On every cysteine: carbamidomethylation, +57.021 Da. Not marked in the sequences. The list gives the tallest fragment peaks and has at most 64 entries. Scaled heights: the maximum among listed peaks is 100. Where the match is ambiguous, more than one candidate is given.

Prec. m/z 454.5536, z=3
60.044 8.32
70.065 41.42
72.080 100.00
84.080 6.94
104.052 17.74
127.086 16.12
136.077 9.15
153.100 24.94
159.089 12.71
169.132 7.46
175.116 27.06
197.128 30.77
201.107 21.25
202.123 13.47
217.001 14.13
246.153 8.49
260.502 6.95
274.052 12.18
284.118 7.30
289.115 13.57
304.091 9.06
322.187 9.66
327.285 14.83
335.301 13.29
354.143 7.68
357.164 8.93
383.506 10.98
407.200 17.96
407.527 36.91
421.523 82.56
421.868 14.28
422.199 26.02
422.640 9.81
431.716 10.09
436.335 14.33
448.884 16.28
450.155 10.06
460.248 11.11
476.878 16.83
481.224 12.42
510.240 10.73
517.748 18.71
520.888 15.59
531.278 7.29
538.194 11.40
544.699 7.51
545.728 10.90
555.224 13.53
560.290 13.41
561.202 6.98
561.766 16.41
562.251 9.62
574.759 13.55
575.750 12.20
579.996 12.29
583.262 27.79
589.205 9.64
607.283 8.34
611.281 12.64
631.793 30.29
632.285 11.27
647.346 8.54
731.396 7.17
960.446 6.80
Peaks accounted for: 175.12 is y1 +R, 322.19 is y2 +F, 560.29 is y4 +TH, 731.40 is y5 +K(+43.01), 431.72 is y6 2+ +M, 517.75 is y8 2+ +GD, 583.26 is y9 2+ +M, 631.79 is y10 2+ +P, 197.13 is b2 +VP, 960.45 is y7-NH3, 574.76 is y9-NH3 2+, 169.13 is a2, 448.88 is precursor-NH3 3+, 70.07 is imm. P, 72.08 is imm. V, 104.05 is imm. M
Matches:
  VPMGDMK(+43.01)THFR: 0.90
Mods: carbamylation on K7; Elemental formula: C58H92N18O16S2; Calculated monoisotopic mass: 1360.6380 Da; Precursor mass error: +0.7 ppm; Source protein: Aconitate hydratase (acnA, I3R1X8); Protein's organism: Haloferax mediterranei; Precursor neutral mass: 1360.639 Da

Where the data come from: The sample analysed here came from Haloferax mediterranei ATCC 33500. Sample conditions: strain: R-4 (ATCC 33500); material: membrane fraction (detergent micelles); genotype: wild type; treatment: anaerobic with 50 mM nitrate (denitrifying); time: 6 days anaerobic incubation; medium: 20% salt water with 0.5% yeast extract; extract: Triton X-100 solubilised membrane proteins; method: reversed-phase peptide LC, positive ESI QTOF, Auto MS/MS. The peptides result from digestion with trypsin. How were the ions fragmented? By CID.